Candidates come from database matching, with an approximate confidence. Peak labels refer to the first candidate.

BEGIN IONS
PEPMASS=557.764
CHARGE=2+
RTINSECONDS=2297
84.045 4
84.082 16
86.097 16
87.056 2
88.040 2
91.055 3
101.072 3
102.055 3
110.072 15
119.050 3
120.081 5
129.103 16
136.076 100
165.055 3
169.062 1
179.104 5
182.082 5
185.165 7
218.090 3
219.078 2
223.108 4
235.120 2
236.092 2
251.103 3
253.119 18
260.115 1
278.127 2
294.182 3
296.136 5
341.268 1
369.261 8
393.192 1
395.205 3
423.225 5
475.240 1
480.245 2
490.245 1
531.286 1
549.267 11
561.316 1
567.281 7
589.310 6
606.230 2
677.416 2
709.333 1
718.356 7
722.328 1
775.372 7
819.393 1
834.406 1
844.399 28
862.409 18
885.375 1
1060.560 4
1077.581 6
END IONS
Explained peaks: 253.12 is y2, 722.33 is y7, 819.39 is y8, 296.14 is b3, 393.19 is b4, 490.25 is b5, 589.31 is b6, 718.36 is b7, 775.37 is b8, 862.41 is b9, 278.13 is b3-H2O, 844.40 is b9-H2O, 561.32 is a6, 223.11 is internal SY-CO, 235.12 is internal HP, 251.10 is internal SY, 294.18 is internal PPV, 423.23 is internal PPVE, 480.25 is internal PPVEG, 567.28 is internal PPVEGS, 84.05 is imm. E-H2O, 102.06 is imm. E, 110.07 is imm. H, 136.08 is imm. Y
Candidate: ASHPPVEGSYA
Probability correct: 99%
Lower-ranked matches: none
Mods: none
Formula: C49H71N13O17
Theoretical neutral mass: 1113.5091 Da
Intensity explained: 64%
Bonds covered: 7 of 10
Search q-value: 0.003
Species: Homo sapiens
Residues the ladder does not order: A1-H3, Y10-A11

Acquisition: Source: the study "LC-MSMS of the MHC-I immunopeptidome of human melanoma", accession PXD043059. In terms of species, the sample is from Homo sapiens. The sample: extract: MHC class I immunoprecipitated peptides. Peptides analyzed as is, no protease digest. Instrument of acquisition: orbitrap.